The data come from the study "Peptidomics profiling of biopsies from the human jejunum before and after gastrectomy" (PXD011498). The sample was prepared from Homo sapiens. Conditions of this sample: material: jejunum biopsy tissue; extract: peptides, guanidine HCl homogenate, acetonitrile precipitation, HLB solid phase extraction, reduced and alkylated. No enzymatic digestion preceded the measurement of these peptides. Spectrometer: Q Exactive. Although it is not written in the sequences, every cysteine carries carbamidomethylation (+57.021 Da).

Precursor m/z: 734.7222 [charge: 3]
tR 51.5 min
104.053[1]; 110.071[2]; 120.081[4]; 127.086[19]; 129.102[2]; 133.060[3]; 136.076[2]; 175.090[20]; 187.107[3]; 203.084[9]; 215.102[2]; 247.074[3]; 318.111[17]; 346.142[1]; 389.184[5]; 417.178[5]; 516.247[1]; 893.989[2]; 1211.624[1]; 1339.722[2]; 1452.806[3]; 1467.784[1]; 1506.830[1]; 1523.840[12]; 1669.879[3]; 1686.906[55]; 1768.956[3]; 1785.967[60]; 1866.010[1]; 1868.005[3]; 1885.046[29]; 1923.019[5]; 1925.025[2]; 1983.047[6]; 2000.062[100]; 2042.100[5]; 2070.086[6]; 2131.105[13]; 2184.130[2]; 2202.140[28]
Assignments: 133.06 y2 | 1211.62 y11 | 1339.72 y12 | 1452.81 y13 | 1523.84 y14 | 1686.91 y15 | 1785.97 y16 | 1885.05 y17 | 2000.06 y18 | 2131.11 y19 | 203.08 b2 | 318.11 b3 | 417.18 b4 | 516.25 b5 | 1866.01 b16 | 1923.02 b17 | 2070.09 b18 | 1669.88 y15-NH3 | 1768.96 y16-NH3 | 1868.01 y17-NH3 | 1983.05 y18-NH3 | 175.09 a2 | 389.18 a4 | 2042.10 a18 | 2202.14 precursor | 187.11 internal DV-CO | 215.10 internal DV | 247.07 internal MD | 346.14 internal MDV | 104.05 imm M | 120.08 imm F | 136.08 imm Y
Shortlist:
1. AMDVVYALKRQGRTLYGFGG, probability 0.99
PTMs: none | Formula: C99H156N28O27S | Error: +1.5 ppm | Intensity explained: 93% | Protein: Histone H4 (H4C1, P62805) | Location: 84-103 | Precursor neutral mass: 2201.145 Da | Residues whose order the peaks leave open: R10-Y16